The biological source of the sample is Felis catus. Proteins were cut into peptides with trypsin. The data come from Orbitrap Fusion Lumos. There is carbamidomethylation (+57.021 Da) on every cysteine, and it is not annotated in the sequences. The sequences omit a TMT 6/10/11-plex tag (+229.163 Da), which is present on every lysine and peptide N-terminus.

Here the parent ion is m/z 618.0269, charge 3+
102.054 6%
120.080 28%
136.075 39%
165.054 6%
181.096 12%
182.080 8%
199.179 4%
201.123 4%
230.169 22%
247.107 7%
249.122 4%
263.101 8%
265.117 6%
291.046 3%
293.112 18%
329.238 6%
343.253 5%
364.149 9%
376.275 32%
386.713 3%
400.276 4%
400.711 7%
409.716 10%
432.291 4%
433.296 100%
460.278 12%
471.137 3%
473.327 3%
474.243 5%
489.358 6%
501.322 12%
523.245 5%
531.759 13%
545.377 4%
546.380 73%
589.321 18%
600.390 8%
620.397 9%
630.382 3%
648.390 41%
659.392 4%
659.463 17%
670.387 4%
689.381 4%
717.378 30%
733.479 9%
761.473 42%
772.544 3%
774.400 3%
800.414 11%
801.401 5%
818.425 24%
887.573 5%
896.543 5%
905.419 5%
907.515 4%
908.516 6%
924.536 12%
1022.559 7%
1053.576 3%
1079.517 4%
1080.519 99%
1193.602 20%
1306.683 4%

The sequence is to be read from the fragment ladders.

The precursor m/z of 618.0269 at charge 3+ translates to a neutral mass of 1851.059 Da.

y series | from C-terminus | start H2O + H+ (19.018):
y1 376.275: +357.257 = K(+229.16)
y2 433.296: +57.021 = G
y3 546.380: +113.084 = L/I
y4 659.463: +113.083 = L/I
y5 772.544: +113.081 = L/I
y6 887.573: +115.029 = D
The gap from the last y ion to the whole peptide (MH+) is 964.49, which corresponds to an unread stretch

Starting from a proton (1.007), the b series reads from the N-terminus:
b1 329.238: +328.231 = V with the terminal +229.16
b2 460.278: +131.040 = M
b3 589.321: +129.043 = E
b4 717.378: +128.057 = Q
b5 818.425: +101.047 = T
b7 1080.519: +262.094 = a gap consistent with D + F, or M + M
b8 1193.602: +113.083 = L/I
b9 1306.683: +113.081 = L/I
The gap from the last b ion to the whole peptide (MH+, less water) is 527.37, which corresponds to an unread stretch

The complement of y 887.573 lies 147.08 from b 818.425: F

Record: peptide VMEQTFDLLIGK, matched; mass 1851.058 Da, calculated. These steps cannot tell L from I.

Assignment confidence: near certain
Peak labels: immonium E = 102.054; immonium F = 120.080; intact tag = 230.169; internal TF = 249.122; internal FD = 263.101; b1 = 329.238; internal TFD = 364.149; y1 = 376.275; y2 = 433.296; b2 = 460.278; y3 = 546.380; b3 = 589.321; y4 = 659.463; a4 = 689.381; b4 = 717.378; y5 = 772.544; b5-H2O = 800.414; b5-NH3 = 801.401; b5 = 818.425; y6 = 887.573; b7 = 1080.519; b8 = 1193.602; b9 = 1306.683